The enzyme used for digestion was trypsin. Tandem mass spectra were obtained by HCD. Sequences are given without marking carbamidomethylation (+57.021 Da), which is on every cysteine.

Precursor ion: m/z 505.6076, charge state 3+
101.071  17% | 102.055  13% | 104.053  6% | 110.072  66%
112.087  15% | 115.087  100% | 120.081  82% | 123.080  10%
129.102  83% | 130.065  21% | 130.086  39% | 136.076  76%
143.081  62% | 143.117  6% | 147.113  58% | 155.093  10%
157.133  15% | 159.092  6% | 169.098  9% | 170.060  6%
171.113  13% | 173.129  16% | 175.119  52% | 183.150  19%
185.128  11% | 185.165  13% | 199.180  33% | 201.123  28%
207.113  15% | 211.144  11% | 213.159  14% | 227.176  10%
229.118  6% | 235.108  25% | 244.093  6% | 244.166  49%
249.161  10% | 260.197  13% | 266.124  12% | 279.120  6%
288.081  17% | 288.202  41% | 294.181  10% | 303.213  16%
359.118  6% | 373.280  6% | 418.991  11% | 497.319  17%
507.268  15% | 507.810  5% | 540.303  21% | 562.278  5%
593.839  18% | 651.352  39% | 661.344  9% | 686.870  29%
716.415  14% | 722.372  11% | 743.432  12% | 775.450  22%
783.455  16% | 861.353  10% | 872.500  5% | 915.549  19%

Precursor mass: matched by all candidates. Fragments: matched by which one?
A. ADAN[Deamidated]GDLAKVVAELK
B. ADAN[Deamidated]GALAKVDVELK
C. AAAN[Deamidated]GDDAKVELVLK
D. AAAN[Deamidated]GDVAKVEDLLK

(D)
Looking at matched b and y ions, we get 2 for A, 3 for B, 7 for C and 10 for D.

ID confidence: very high, 99%
Assignments:
102.055 → immonium E
115.087 → a2
129.102 → y1-18
130.086 → y1-17
143.081 → b2
147.113 → y1
244.093 → internal AN[Deamidated]G
260.197 → y2
288.081 → internal N[Deamidated]GD
359.118 → internal AN[Deamidated]GD
373.280 → y3
507.810 → y9^2
593.839 → y11^2
651.352 → y12^2
686.870 → y13^2
716.415 → y6
915.549 → y8